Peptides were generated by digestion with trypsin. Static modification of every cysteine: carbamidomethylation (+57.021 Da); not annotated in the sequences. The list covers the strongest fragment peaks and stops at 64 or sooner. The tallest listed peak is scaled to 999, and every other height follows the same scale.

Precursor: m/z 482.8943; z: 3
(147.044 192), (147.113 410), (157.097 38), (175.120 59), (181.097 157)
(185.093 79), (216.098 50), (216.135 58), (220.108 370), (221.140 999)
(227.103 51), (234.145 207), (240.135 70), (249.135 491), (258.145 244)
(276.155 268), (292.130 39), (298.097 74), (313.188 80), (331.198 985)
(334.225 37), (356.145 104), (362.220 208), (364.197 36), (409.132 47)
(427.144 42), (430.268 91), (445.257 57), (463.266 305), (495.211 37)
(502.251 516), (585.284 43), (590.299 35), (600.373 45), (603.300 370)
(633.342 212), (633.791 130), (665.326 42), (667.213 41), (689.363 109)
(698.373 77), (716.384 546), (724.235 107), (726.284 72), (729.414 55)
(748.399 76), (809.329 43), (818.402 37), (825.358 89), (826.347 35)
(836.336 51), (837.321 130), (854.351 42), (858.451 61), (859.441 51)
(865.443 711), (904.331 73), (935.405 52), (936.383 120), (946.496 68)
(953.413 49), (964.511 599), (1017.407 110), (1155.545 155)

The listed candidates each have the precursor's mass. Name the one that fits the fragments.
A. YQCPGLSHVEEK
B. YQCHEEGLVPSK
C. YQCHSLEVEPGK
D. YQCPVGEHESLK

Best fit: B

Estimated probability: 99%
Peak annotations: 147.11 y1+, 157.10 y3-H2O++, 216.14 y2-H2O+, 234.15 y2+, 292.13 b2+, 313.19 y3-H2O+, 331.20 y3+, 430.27 y4+, 600.37 y6+, 633.79 y11-NH3++, 729.41 y7+, 858.45 y8+, 904.33 b7+, 1017.41 b8+, 1155.55 y10+